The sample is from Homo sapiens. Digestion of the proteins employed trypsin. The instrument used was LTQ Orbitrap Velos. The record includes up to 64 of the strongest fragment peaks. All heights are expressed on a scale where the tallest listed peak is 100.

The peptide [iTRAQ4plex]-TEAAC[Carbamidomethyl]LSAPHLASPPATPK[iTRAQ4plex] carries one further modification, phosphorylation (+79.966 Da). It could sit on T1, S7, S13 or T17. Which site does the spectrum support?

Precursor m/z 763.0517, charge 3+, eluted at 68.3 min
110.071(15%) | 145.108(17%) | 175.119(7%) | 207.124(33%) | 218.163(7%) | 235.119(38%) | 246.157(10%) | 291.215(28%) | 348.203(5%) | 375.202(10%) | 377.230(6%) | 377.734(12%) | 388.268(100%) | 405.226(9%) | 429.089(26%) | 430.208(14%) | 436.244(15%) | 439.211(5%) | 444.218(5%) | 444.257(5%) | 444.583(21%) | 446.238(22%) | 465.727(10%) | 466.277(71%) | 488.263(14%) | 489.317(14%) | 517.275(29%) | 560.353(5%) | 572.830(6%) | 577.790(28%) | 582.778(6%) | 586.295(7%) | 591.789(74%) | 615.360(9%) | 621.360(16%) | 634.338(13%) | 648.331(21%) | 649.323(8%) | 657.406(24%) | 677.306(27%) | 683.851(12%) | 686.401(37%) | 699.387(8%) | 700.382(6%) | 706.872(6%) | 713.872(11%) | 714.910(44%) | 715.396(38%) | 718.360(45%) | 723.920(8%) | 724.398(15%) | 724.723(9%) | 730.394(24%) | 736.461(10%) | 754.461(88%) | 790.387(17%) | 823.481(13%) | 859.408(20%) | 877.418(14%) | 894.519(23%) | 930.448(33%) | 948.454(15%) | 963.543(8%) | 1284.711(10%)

Position of the modification: S13. Written out: [iTRAQ4plex]-TEAAC[Carbamidomethyl]LSAPHLAS[Phospho]PPATPK[iTRAQ4plex]. When tested against y3 at 489.317, y5 at 657.406 and y6 at 754.461, the placement at S13 holds and the placement at T17 does not. Agreement with b10^2 at 591.789, b11^2 at 648.331 and b12^2 at 683.851 is found for S13 but not for S7. A modification at S13 accounts for b4 at 517.275, b10^2 at 591.789 and b5 at 677.306, whereas one at T1 does not.

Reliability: 99%
Explained peaks:
imm H: 110.07
whole tag: 145.11
int PH-28: 207.12
a1: 218.16
int PH: 235.12
b1: 246.16
y1: 291.22
int PHL: 348.20
b2: 375.20
y6^2: 377.73
y2: 388.27
b3: 446.24
y3: 489.32
b4: 517.28
y4: 560.35
y10-98^2: 572.83
b10-18^2: 582.78
b10^2: 591.79
y11-98^2: 621.36
b11^2: 648.33
y5: 657.41
b5: 677.31
b12^2: 683.85
b13-98^2: 718.36
p-98^3: 730.39
y6: 754.46
b6: 790.39
y7-98: 823.48
b7-18: 859.41
b7: 877.42
y8-98: 894.52
b8-18: 930.45
b8: 948.45